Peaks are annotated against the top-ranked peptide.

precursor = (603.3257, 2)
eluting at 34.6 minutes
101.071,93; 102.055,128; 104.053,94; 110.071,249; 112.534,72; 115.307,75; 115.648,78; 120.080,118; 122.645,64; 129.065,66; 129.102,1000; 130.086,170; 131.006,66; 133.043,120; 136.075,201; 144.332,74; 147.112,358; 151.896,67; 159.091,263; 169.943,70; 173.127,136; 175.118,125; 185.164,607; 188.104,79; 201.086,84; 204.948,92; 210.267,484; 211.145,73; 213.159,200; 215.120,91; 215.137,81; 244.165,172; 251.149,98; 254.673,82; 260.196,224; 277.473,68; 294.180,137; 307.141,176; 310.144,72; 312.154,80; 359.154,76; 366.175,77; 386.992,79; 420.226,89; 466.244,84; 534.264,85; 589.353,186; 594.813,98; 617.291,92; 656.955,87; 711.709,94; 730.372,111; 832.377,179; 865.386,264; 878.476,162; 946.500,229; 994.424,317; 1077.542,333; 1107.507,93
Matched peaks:
147.112 → y1 +K
260.196 → y2 +L
589.353 → y5 +LSE
946.500 → y8 +EEV
1077.542 → y9 +M
617.291 → b5
730.372 → b6 +L
129.102 → y1-18
130.086 → y1-17
594.813 → precursor-17^2+
102.055 → Imm-E
104.053 → Imm-M
Potential peptides: {"KMEEVLSELK": "near certain"}
Mods: none; Elemental formula: C52H92N12O18S; Calculated monoisotopic mass: 1204.6373 Da; Precursor error: -0.4 ppm; Order not shown by the fragments: E3-V5, S7-E8

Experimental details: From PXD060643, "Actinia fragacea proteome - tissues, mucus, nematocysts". The biological material was derived from Actinia fragacea. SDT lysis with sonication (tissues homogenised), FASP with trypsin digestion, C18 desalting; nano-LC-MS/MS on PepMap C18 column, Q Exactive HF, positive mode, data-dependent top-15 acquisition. Conditions of this sample: extract: SDT buffer protein extract, trypsin digest. The enzyme used for digestion was trypsin. Acquisition instrument: Q Exactive HF.